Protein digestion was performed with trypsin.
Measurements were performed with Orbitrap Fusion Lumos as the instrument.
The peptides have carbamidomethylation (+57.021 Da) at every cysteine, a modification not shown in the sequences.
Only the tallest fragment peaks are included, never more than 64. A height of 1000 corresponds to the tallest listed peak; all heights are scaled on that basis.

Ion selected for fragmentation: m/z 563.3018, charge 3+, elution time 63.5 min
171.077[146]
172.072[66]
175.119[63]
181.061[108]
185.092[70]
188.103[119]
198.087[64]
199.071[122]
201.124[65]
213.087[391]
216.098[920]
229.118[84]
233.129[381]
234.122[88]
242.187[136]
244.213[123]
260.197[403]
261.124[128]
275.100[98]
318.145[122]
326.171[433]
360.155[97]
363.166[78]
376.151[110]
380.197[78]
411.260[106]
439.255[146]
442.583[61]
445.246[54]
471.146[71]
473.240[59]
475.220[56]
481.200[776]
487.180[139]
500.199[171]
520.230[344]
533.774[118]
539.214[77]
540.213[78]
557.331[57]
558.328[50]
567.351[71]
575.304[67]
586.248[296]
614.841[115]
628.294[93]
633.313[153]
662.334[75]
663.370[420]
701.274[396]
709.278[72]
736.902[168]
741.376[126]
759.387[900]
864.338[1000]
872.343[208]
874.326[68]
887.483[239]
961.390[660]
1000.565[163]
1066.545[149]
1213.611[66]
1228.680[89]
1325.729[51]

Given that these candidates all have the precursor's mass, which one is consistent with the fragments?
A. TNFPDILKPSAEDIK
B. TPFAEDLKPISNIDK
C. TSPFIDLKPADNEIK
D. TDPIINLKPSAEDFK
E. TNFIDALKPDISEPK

Candidate A. The counts of b and y ions that match are 15 for A, 0 for B, 1 for C, 0 for D and 8 for E.

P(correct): 99%
Peak assignments: {"y2 +IK": 260.197, "y5 +AED": 575.304, "y6 +S": 662.334, "y7 +P": 759.387, "y7^2": 380.197, "y8 +K": 887.483, "y9 +L": 1000.565, "y10^2 +I": 557.331, "y11 +D": 1228.680, "y11^2": 614.841, "y12 +P": 1325.729, "y12^2": 663.370, "y12^3": 442.583, "y13^2 +F": 736.902, "b2 +TN": 216.098, "b3 +F": 363.166, "y2-H2O": 242.187, "y7-H2O": 741.376, "b2-H2O": 198.087, "b2-NH3": 199.071, "a2": 188.103, "int. PDI": 326.171, "int. FPD": 360.155, "int. PDIL": 439.255, "int. FPDI": 473.240, "int. PSAED": 500.199, "int. PDILK": 567.351}